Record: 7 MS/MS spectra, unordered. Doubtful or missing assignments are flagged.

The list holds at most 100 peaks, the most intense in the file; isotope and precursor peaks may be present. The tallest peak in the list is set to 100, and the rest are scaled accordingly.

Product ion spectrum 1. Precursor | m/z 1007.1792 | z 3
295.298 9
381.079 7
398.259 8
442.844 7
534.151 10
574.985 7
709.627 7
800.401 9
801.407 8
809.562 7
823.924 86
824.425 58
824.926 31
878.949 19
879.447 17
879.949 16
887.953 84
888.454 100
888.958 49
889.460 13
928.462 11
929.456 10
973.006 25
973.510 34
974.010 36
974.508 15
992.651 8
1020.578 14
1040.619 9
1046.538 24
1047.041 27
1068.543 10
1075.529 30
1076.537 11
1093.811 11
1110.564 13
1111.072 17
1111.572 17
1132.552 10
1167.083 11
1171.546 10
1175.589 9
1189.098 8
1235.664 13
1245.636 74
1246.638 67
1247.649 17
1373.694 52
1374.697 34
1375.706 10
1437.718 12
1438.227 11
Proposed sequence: ITEDVLEQFGIQPNEASQFVNTIADIK (highly likely)
Molecular formula: C134H211N33O46
Intensity explained: 86%
Explained peaks: 800.401 = b7+, 801.407 = b7+ isotope, 823.924 = y15++, 824.425 = y15++ isotope, 824.926 = y15++ 2nd isotope, 878.949 = y16-H2O++, 879.447 = y16-H2O++ isotope, 879.949 = y16-H2O++ 2nd isotope, 887.953 = y16++, 888.454 = y16++ isotope, 888.958 = y16++ 2nd isotope, 889.460 = y16++ 3rd isotope, 928.462 = b8+, 973.006 = y18++, 973.510 = y18++ isotope, 974.010 = y18++ 2nd isotope, 974.508 = y18++ 3rd isotope, 1020.578 = y9+, 1046.538 = y19++, 1047.041 = y19++ isotope, 1075.529 = b9+, 1076.537 = b9+ isotope, 1110.564 = y20++, 1111.072 = y20++ isotope, 1111.572 = y20++ 2nd isotope, 1132.552 = b10+, 1235.664 = y11+, 1245.636 = b11+, 1246.638 = b11+ isotope, 1247.649 = b11+ 2nd isotope, 1373.694 = b12+, 1374.697 = b12+ isotope, 1375.706 = b12+ 2nd isotope

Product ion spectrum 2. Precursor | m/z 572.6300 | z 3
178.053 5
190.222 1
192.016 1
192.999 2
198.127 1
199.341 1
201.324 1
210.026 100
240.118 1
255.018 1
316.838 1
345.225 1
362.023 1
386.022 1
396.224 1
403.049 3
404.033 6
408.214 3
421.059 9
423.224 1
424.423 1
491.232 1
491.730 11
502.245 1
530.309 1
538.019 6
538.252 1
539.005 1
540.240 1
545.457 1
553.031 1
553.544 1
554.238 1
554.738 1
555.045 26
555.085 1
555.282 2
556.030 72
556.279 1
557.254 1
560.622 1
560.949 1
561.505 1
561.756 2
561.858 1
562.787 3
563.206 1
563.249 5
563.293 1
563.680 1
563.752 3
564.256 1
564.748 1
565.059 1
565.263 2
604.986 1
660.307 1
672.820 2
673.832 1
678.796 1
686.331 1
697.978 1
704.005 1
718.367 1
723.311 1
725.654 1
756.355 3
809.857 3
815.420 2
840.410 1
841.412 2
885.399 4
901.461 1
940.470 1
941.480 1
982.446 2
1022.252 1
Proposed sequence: IAVLTSGGDSPGMNAAVR (about even)
Explained peaks: 345.225 = y3+, 408.214 = y8++, 530.309 = y5+, 557.254 = y12-H2O++, 660.307 = y14++, 718.367 = y7+, 815.420 = y8+, 901.461 = b10+

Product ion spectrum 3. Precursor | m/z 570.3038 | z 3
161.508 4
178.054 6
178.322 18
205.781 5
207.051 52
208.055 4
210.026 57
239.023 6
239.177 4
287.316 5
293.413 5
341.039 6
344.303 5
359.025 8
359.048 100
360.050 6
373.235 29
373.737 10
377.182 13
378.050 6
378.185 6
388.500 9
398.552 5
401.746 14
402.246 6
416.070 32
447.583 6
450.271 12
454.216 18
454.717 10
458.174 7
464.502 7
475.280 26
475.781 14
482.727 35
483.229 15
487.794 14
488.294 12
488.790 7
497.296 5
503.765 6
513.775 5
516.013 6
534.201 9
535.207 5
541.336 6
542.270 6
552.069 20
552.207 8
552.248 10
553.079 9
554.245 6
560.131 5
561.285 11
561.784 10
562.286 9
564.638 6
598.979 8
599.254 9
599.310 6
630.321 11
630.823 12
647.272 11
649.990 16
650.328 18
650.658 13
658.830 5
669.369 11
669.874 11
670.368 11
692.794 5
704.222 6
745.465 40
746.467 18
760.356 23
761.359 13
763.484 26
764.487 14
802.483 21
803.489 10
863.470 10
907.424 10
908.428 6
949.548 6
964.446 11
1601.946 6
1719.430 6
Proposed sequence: IM(ox)QEEIFGPVVGFVK (highly likely)
Molecular formula: C80H125N17O22S
Intensity explained: 25%
Explained peaks: 373.235 = y7++, 373.737 = y7++ isotope, 401.746 = y8++, 402.246 = y8++ isotope, 450.271 = y4+, 475.280 = y9++, 475.781 = y9++ isotope, 647.272 = b5+, 745.465 = y7+, 746.467 = y7+ isotope, 760.356 = b6+, 761.359 = b6+ isotope, 802.483 = y8+, 803.489 = y8+ isotope, 907.424 = b7+, 908.428 = b7+ isotope, 949.548 = y9+, 964.446 = b8+

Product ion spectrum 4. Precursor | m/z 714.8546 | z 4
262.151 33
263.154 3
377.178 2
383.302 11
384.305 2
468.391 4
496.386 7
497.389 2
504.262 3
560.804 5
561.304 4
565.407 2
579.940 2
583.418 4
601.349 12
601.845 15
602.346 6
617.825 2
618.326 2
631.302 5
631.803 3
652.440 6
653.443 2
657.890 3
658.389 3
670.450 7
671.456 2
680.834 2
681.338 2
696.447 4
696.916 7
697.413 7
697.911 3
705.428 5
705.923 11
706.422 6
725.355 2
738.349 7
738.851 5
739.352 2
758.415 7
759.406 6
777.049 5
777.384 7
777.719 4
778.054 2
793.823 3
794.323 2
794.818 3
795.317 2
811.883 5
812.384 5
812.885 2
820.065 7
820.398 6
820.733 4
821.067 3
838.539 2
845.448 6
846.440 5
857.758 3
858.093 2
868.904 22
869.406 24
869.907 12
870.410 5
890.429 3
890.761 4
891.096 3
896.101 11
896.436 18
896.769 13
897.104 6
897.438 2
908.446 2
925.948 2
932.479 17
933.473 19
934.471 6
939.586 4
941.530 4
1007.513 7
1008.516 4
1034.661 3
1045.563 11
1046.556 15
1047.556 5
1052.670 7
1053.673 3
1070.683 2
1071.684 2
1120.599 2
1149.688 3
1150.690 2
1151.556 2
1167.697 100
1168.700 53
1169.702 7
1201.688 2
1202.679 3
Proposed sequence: GIDIEGVSHVINFDVPNDIDFFTHR (almost certain)
Molecular formula: C129H190N34O40
Intensity explained: 32%
Explained peaks: 504.262 = b10++, 560.804 = b11++, 561.304 = b11++ isotope, 617.825 = b12++, 618.326 = b12++ isotope, 631.302 = y10++, 631.803 = y10++ isotope, 680.834 = y11++, 681.338 = y11++ isotope, 738.349 = y12++, 738.851 = y12++ isotope, 739.352 = y12++ 2nd isotope, 777.049 = y20+++, 777.384 = y20+++ isotope, 777.719 = y20+++ 2nd isotope, 778.054 = y20+++ 3rd isotope, 811.883 = y13++, 812.384 = y13++ isotope, 812.885 = y13++ 2nd isotope, 820.065 = y21+++, 820.398 = y21+++ isotope, 820.733 = y21+++ 2nd isotope, 821.067 = y21+++ 3rd isotope, 857.758 = y22+++, 858.093 = y22+++ isotope, 868.904 = y14++, 869.406 = y14++ isotope, 869.907 = y14++ 2nd isotope, 870.410 = y14++ 3rd isotope, 890.429 = b9-H2O+, 896.101 = y23+++, 896.436 = y23+++ isotope, 896.769 = y23+++ 2nd isotope, 897.104 = y23+++ 3rd isotope, 908.446 = b9+, 1007.513 = b10+, 1008.516 = b10+ isotope, 1120.599 = b11+

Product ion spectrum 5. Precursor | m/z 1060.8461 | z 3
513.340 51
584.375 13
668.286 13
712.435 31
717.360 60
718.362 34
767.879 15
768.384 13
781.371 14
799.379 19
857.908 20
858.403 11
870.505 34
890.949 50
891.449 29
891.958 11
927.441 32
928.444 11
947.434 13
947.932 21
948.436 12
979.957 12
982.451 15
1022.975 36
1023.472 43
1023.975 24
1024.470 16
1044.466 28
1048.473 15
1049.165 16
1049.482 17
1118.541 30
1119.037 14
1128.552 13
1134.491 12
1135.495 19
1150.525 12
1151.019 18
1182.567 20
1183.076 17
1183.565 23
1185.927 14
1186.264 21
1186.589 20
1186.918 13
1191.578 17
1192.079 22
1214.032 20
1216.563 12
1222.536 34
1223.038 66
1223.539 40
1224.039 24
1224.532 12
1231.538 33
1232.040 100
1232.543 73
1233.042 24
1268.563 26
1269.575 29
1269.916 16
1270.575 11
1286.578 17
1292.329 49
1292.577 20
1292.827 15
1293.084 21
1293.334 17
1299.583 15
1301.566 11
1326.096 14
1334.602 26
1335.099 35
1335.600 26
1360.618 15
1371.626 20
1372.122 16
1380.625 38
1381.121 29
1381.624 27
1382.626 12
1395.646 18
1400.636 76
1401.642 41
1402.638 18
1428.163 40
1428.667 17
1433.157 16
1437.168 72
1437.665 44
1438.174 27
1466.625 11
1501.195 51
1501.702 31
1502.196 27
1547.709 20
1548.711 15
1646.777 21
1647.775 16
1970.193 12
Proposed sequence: EQIEDAIQGADMVFVTSGM(ox)GGGTGTGAAPVVAK (highly likely)
Molecular formula: C134H218N36O49S2
Intensity explained: 29%
Explained peaks: 513.340 = y5+, 584.375 = y6+, 668.286 = b6-H2O+, 712.435 = y8+, 717.360 = y17++, 767.879 = y18++, 768.384 = y18++ isotope, 781.371 = b7-H2O+, 799.379 = b7+, 870.505 = y10+, 890.949 = y20++, 891.449 = y20++ isotope, 891.958 = y20++ 2nd isotope, 927.441 = b8+, 928.444 = b8+ isotope, 1118.541 = y25-H2O++, 1119.037 = y25-H2O++ isotope, 1182.567 = y26-H2O++, 1183.076 = y26-H2O++ isotope, 1191.578 = y26++, 1192.079 = y26++ isotope, 1301.566 = b12+, 1400.636 = b13+, 1401.642 = b13+ isotope, 1402.638 = b13+ 2nd isotope, 1547.709 = b14+, 1548.711 = b14+ isotope, 1646.777 = b15+, 1647.775 = b15+ isotope

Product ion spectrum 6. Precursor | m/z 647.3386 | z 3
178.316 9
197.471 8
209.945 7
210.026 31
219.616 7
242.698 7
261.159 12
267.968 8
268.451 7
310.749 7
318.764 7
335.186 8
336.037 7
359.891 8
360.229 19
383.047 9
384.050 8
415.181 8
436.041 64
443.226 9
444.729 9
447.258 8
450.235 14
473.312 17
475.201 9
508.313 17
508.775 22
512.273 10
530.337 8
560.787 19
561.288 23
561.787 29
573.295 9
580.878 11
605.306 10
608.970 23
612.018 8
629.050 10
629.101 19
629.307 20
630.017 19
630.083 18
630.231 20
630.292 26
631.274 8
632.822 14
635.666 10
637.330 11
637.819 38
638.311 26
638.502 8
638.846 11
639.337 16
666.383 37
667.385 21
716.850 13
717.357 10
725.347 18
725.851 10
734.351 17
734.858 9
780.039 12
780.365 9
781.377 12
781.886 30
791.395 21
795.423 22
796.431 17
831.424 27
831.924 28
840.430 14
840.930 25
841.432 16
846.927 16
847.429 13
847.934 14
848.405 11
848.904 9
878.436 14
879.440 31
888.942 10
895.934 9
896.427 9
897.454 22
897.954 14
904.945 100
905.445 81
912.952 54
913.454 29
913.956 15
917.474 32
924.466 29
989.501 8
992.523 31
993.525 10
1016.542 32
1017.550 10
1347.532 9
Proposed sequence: LFVIGGGDSAVEEGTFLTK (almost certain)
Molecular formula: C88H138N20O29
Intensity explained: 28%
Explained peaks: 261.159 = b2+, 360.229 = b3+, 415.181 = int(VEEG), 473.312 = b4+, 508.313 = y4+, 512.273 = y9++, 530.337 = b5+, 666.383 = y6+, 667.385 = y6+ isotope, 725.347 = y15-H2O++, 725.851 = y15-H2O++ isotope, 734.351 = y15++, 734.858 = y15++ isotope, 781.886 = y16-H2O++, 795.423 = y7+, 796.431 = y7+ isotope, 831.424 = y17-H2O++, 831.924 = y17-H2O++ isotope, 840.430 = y17++, 840.930 = y17++ isotope, 841.432 = y17++ 2nd isotope, 917.474 = b10+, 924.466 = y8+, 1016.542 = b11+, 1017.550 = b11+ isotope

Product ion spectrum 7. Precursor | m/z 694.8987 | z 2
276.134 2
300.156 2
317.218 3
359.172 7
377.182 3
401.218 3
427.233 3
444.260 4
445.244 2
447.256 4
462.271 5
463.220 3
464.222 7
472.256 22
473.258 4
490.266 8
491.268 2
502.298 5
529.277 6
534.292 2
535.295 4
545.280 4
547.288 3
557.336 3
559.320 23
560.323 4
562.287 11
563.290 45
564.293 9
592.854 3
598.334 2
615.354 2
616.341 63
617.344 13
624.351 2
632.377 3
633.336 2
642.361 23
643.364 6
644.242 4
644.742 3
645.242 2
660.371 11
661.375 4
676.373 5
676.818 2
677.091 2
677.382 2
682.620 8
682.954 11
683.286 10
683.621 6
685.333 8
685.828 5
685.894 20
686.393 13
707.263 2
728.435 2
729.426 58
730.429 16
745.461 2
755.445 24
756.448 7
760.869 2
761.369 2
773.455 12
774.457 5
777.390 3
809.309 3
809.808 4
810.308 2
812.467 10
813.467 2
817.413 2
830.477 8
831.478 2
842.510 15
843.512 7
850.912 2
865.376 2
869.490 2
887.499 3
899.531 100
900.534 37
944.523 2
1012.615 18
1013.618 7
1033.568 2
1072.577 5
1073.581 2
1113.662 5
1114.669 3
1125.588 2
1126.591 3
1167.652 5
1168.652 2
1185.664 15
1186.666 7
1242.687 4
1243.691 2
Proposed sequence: FGATIGIIGGGQLGK (almost certain)
Molecular formula: C63H105N17O18
Intensity explained: 76%
Explained peaks: 276.134 = b3+, 317.218 = y3+, 359.172 = b4-H2O+, 377.182 = b4+, 462.271 = a5+, 472.256 = b5-H2O+, 473.258 = b5-H2O+ isotope, 490.266 = b5+, 491.268 = b5+ isotope, 502.298 = y5+, 529.277 = b6-H2O+, 547.288 = b6+, 557.336 = y12++, 559.320 = y6+, 560.323 = y6+ isotope, 592.854 = y13++, 616.341 = y7+, 617.344 = y7+ isotope, 632.377 = a7+, 642.361 = b7-H2O+, 643.364 = b7-H2O+ isotope, 660.371 = b7+, 661.375 = b7+ isotope, 685.894 = precursor-H2O++, 686.393 = precursor-H2O++ isotope, 729.426 = y8+, 730.429 = y8+ isotope, 745.461 = a8+, 755.445 = b8-H2O+, 756.448 = b8-H2O+ isotope, 773.455 = b8+, 774.457 = b8+ isotope, 812.467 = b9-H2O+, 813.467 = b9-H2O+ isotope, 830.477 = b9+, 831.478 = b9+ isotope, 842.510 = y9+, 843.512 = y9+ isotope, 869.490 = b10-H2O+, 887.499 = b10+, 899.531 = y10+, 900.534 = y10+ isotope, 944.523 = b11+, 1012.615 = y11+, 1013.618 = y11+ isotope, 1072.577 = b12+, 1073.581 = b12+ isotope, 1113.662 = y12+, 1114.669 = y12+ isotope, 1167.652 = b13-H2O+, 1168.652 = b13-H2O+ isotope, 1185.664 = b13+, 1186.666 = b13+ isotope, 1242.687 = b14+, 1243.691 = b14+ isotope

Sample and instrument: The origin of the sample is Staphylococcus aureus. The sample: strain: USA300 JE2; material: cells; medium: tryptic soy agar with 100 mM MgCl2; time: 24 h growth; extract: streptavidin enrichment of probe-labelled proteins. Enzymatic digestion was performed using trypsin. The spectra come from LTQ Orbitrap, and fragmentation was by CID.